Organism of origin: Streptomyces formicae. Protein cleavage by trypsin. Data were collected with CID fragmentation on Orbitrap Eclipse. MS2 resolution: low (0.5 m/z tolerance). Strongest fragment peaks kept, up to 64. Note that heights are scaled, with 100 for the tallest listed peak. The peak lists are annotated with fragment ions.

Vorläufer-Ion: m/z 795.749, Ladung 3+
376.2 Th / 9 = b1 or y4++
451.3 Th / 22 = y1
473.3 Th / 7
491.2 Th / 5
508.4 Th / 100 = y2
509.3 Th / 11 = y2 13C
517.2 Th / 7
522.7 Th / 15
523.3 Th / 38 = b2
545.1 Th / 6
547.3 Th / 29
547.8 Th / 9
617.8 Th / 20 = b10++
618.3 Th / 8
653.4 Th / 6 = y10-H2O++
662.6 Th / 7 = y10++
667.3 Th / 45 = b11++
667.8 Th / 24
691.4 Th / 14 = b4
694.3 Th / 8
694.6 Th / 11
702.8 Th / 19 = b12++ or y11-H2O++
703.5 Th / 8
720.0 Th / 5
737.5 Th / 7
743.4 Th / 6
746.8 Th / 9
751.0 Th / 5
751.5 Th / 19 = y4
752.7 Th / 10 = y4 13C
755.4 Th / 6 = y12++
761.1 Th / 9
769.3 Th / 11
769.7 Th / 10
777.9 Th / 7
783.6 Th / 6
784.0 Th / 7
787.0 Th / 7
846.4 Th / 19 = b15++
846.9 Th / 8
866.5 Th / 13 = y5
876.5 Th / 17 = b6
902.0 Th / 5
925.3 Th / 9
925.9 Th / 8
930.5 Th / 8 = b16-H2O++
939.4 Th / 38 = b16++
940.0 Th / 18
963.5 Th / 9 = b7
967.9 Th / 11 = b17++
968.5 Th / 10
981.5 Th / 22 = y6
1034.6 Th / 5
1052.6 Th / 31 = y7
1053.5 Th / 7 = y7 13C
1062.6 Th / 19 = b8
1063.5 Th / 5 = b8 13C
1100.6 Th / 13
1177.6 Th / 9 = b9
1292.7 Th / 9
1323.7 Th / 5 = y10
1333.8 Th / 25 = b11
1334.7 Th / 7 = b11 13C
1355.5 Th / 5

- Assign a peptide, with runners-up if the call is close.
  (+304.21)-AFPAGQSVDGVADDGWGK(+304.21)
Certainty: 0.99

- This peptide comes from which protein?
  chitinase (KY5_0974, A0A291Q306), residues 423 to 440.

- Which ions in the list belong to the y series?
  y1, y2, y4, y5, y6, y7, y10 and y12.